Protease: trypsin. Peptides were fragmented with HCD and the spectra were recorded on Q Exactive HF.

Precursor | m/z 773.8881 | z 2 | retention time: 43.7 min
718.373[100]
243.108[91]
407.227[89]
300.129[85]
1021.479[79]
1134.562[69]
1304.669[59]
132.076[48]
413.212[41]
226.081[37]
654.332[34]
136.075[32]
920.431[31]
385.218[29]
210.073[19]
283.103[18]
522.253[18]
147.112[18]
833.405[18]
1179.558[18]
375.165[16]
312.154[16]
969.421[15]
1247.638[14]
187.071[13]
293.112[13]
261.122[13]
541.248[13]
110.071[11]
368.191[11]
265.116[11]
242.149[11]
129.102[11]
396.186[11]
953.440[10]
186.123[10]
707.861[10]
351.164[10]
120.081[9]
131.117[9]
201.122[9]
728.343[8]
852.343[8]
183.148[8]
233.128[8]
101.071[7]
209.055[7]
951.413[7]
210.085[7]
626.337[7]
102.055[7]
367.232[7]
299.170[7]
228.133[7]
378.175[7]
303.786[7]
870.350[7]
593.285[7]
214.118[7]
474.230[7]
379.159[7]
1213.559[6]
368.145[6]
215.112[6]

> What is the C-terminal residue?
That is lysine (K).

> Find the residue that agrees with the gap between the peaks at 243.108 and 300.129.
The distance between the peaks is 57.021, which fits the residue mass of glycine (G), 57.021.

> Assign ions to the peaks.
147.112  y1 +K
407.227  y3 +PY
522.253  y4 +D
718.373  y6 +PV
833.405  y7 +D
920.431  y8 +S
1021.479  y9 +T
1134.562  y10 +I
1247.638  y11 +L
1304.669  y12 +G
243.108  b2 +NQ
300.129  b3 +G
413.212  b4 +L
129.102  y1-18
707.861  y13-18(2+)
226.081  b2-17
283.103  b3-17
396.186  b4-17
215.112  a2
385.218  a4
233.128  int. PY-28
261.122  int. PY
299.170  int. QGL
312.154  int. DPV
101.071  imm(Q)
136.075  imm(Y)

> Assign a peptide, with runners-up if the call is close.
- NQGLITSDPVDPYK: secure

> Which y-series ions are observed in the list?
y1, y3, y4, y6, y7, y8, y9, y10, y11 and y12.

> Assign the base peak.
The ion y6 accounts for m/z 718.373: the last 6 residues (PVDPYK), charge 1+.

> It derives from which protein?
ADP-ribosylation factor-binding protein GGA2-like (LOC116298437, A0A6P8ICM4, Actinia tenebrosa), residues 136 to 149.